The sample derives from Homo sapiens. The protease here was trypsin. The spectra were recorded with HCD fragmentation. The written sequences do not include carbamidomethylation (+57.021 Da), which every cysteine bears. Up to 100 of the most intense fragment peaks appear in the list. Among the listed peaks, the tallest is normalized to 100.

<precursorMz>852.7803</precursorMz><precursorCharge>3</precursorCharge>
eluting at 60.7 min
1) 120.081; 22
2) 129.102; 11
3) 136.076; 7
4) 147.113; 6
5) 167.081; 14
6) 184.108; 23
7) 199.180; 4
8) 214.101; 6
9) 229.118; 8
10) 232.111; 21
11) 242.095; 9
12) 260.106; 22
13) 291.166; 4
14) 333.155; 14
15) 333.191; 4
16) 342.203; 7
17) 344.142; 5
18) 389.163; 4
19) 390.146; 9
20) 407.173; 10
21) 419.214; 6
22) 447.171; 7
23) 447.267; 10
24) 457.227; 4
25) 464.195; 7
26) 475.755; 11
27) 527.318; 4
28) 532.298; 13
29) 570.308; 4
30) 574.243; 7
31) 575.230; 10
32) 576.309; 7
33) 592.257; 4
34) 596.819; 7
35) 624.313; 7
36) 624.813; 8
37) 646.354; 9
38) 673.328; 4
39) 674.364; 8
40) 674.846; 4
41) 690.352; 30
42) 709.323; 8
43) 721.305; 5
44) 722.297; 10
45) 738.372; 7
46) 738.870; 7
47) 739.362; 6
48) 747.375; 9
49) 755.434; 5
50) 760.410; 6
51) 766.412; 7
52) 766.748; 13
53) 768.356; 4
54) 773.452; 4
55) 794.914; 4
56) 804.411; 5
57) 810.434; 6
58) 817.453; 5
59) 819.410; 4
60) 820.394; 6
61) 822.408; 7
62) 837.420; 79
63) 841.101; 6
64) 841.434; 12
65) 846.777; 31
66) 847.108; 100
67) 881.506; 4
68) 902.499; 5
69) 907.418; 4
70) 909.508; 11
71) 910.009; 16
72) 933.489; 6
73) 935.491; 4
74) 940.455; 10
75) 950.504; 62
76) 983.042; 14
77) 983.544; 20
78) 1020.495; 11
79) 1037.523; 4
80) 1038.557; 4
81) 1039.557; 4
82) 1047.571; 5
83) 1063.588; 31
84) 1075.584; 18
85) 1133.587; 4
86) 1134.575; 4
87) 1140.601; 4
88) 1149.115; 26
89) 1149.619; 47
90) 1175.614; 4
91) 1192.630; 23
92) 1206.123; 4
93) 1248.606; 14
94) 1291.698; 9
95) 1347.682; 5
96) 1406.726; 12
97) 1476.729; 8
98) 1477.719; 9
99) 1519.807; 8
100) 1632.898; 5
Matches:
1. QMFGQFGKILDVEIIFNERGSK 0.99
Modified residues: none | Calculated mass: 2555.3206 Da | Precursor error: -0.6 ppm | Precursor neutral mass: 2555.319 Da
Ions assigned:
120.081: imm F
129.102: y1-H2O
147.113: y1
229.118: int LD
232.111: a2
242.095: b2-H2O
260.106: b2
291.166: y3
333.155: int FGQ
333.191: int FGK
342.203: int ILD
344.142: int DVE
389.163: b3-H2O
390.146: b3-NH3
407.173: b3
419.214: y7(2+)
447.171: b4-NH3
447.267: y4
457.227: int LDVE
464.195: b4
475.755: y8(2+)
532.298: y9(2+)
574.243: b5-H2O
575.230: b5-NH3
576.309: y5
592.257: b5
596.819: y10(2+)
624.313: b11-H2O(2+)
624.813: b11-NH3(2+)
646.354: y11(2+)
673.328: y6-NH3
690.352: y6
721.305: b6-H2O
722.297: b6-NH3
738.372: b13-H2O(2+)
738.870: b13-H2O(2+) M+1
747.375: b13(2+)
760.410: y13(2+)
766.412: y20(3+)
766.748: y20(3+) M+1
794.914: b14-H2O(2+)
819.410: y7-H2O
820.394: y7-NH3
837.420: y7
846.777: p-H2O(3+)
847.108: p-NH3(3+)
907.418: b8-NH3
909.508: y16(2+)
910.009: y16(2+) M+1
950.504: y8
983.042: y17(2+)
983.544: y17(2+) M+1
1020.495: b9-NH3
1037.523: b9
1038.557: y18-NH3(2+)
1063.588: y9
1075.584: y19(2+)
1133.587: b19(2+)
1140.601: y20-NH3(2+)
1149.115: y20(2+)
1149.619: y20(2+) M+1
1175.614: y10-NH3
1192.630: y10
1206.123: y21-NH3(2+)
1248.606: b11-NH3
1291.698: y11
1347.682: b12-NH3
1406.726: y12
1476.729: b13-NH3
1477.719: b13-NH3 M+1
1519.807: y13
1632.898: y14